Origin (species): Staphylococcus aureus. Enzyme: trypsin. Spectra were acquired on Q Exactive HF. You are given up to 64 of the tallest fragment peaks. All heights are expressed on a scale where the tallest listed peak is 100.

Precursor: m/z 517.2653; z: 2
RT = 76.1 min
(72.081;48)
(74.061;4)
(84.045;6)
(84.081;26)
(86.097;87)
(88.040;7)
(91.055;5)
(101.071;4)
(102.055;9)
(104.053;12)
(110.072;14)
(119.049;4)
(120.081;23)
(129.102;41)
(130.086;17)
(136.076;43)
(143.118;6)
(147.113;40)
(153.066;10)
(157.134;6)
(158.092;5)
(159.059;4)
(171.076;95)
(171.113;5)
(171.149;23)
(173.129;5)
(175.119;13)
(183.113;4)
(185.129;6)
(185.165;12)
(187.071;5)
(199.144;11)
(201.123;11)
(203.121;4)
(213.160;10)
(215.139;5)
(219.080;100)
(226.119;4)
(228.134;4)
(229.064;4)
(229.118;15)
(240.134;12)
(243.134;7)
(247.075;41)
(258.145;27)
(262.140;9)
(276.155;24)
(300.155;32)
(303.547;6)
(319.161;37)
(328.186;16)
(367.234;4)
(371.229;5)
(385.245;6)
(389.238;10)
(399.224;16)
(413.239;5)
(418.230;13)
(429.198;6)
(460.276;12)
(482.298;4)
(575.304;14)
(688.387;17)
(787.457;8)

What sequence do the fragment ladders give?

The precursor m/z of 517.2653 at charge 2+ translates to a neutral mass of 1032.516 Da.

Stepping through the y ions from the C-terminus, beginning from water plus a proton (19.018):
y1 147.113: +128.095 = K
y2 276.155: +129.042 = E
y3 389.238: +113.083 = L/I
y4 460.276: +71.038 = A
y5 575.304: +115.028 = D
y6 688.387: +113.083 = L/I
y7 787.457: +99.070 = V
Intact peptide (MH+) less the final y ion: 246.07 = perhaps D + M (order unknown)

Sequence with mass gaps: [gap 246.07]VLDALEK. Any L could be I.

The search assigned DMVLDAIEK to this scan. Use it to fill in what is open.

- DM: calculated 246.067, observed 246.07
Total: 1032.516 Da calculated, 1032.516 Da from the precursor.

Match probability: 0.99
Peak assignments:
| m/z | ion |
|---|---|
| 147.113 | y1 |
| 276.155 | y2 |
| 389.238 | y3 |
| 460.276 | y4 |
| 575.304 | y5 |
| 688.387 | y6 |
| 787.457 | y7 |
| 247.075 | b2 |
| 129.102 | y1-H2O |
| 130.086 | y1-NH3 |
| 258.145 | y2-H2O |
| 371.229 | y3-H2O |
| 229.064 | b2-H2O |
| 88.040 | a1 |
| 219.080 | a2 |
| 157.134 | internal AI-CO |
| 185.129 | internal AI |
| 185.165 | internal VL-CO |
| 187.071 | internal DA |
| 201.123 | internal LD-CO |
| 213.160 | internal VL |
| 215.139 | internal IE-CO |
| 229.118 | internal LD |
| 243.134 | internal IE |
| 300.155 | internal LDA |
| 328.186 | internal VLD |
| 399.224 | internal VLDA |
| 413.239 | internal LDAI |
| 429.198 | internal DAIE |
| 72.081 | imm. V |
| 84.045 | imm. E-H2O |
| 84.081 | imm. K-NH3 |
| 86.097 | imm. L/I |
| 102.055 | imm. E |
| 104.053 | imm. M |